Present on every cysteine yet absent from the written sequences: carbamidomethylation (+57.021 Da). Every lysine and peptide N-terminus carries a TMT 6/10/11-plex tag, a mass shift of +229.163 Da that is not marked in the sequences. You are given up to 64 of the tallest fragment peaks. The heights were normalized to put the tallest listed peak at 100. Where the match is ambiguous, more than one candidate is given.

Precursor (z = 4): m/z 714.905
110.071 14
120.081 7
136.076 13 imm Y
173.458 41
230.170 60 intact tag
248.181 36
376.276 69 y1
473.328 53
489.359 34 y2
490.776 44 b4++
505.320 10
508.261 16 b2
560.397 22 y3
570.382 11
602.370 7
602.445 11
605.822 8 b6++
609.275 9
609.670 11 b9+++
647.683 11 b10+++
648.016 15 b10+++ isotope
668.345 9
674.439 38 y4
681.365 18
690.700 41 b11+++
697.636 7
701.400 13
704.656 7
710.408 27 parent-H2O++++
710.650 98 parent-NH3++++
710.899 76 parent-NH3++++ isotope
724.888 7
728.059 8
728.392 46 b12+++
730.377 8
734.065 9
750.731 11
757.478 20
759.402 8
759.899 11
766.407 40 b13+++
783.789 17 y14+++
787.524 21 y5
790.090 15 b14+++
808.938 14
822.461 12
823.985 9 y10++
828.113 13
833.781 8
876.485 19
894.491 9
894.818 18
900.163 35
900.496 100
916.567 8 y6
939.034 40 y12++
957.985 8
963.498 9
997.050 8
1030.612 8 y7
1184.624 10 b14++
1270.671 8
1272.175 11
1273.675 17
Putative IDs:
1. YDKDTEMKQNELNALK | 0.99
PTMs: only the fixed ones | Share of listed intensity explained: 56% | Organism: Homo sapiens | Order taken from the database: Y1-D2, K3-D4, T5-E6, M7-Q9

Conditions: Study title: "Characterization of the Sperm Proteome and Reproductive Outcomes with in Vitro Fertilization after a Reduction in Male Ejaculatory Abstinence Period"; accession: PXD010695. The sample originates from Homo sapiens. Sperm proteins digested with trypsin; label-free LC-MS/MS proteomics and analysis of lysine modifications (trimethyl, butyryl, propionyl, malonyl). Protein cleavage by trypsin. Which instrument and fragmentation? Orbitrap Fusion and HCD.